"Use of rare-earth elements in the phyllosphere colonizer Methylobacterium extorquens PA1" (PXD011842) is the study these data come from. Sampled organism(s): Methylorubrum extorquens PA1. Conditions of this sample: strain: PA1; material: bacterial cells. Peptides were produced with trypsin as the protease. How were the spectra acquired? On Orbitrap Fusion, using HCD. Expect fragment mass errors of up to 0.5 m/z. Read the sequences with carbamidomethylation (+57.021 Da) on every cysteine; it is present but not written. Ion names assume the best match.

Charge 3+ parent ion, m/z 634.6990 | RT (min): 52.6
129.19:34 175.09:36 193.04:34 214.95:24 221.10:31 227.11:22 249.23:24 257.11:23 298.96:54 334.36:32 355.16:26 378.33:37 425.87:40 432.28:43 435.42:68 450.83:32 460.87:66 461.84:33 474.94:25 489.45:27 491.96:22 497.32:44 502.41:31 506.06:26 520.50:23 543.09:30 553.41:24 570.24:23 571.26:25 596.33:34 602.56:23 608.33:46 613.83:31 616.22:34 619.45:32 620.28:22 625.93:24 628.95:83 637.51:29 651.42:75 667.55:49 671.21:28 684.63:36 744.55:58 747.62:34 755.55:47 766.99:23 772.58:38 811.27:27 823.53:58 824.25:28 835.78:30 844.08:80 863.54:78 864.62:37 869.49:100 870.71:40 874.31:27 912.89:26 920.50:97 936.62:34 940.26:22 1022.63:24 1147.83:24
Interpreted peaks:
ion	m/z
y1 +R	175.09
y4 +HNA	497.32
y4(2+)	249.23
y5 +V	596.33
y5(2+)	298.96
y6 +A	667.55
y8 +PV	863.54
y9 +G	920.50
y9(2+)	460.87
y11 +NL	1147.83
b5	571.26
b6 +L	684.63
b7 +A	755.55
b7(2+)	378.33
b8 +N	869.49
b8(2+)	435.42
b9(2+) +L	491.96
b10(2+) +G	520.50
a1	129.19
b5-H2O or b16(3+)	553.41
prec-H2O(3+)	628.95
Call: RPAVFLANLGPVAVHNAR - 0.99
Elemental formula: C86H140N28O21 | Theoretical neutral mass: 1901.0748 Da | Precursor mass error: +0.2 ppm | Backbone bonds with an ion: 10 of 17 | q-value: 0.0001 | Observed mass: 1901.075 Da